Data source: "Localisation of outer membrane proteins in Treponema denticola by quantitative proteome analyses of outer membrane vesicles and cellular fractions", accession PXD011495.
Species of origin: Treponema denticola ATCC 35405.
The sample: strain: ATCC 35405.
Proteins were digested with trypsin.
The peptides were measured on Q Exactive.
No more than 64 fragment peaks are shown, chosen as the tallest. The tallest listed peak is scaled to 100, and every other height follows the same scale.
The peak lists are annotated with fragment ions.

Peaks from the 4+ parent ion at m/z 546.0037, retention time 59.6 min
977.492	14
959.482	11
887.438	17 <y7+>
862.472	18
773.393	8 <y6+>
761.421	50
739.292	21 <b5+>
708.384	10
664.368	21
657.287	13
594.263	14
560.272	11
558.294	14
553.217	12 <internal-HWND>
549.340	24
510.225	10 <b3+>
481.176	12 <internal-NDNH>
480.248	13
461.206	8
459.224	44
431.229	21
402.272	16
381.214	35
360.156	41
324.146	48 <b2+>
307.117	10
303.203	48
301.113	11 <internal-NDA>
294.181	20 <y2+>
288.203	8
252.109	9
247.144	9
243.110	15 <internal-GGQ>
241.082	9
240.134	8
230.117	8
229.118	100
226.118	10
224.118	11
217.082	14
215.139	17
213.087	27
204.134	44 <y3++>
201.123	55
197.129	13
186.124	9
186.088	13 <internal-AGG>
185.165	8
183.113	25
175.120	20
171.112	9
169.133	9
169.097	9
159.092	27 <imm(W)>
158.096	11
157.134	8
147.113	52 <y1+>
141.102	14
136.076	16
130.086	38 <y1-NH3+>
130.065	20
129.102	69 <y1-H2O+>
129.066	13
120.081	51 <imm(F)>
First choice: WHWNDAGGQEINDNHIFK (90%)
Modified residues: none | Formula: C98H133N29O29 | Calculated monoisotopic mass: 2179.9824 Da | Error: +1.5 ppm | Matched intensity: 34% | Bond coverage: 8 of 17 | Taxon: Treponema denticola | Precursor neutral mass: 2179.986 Da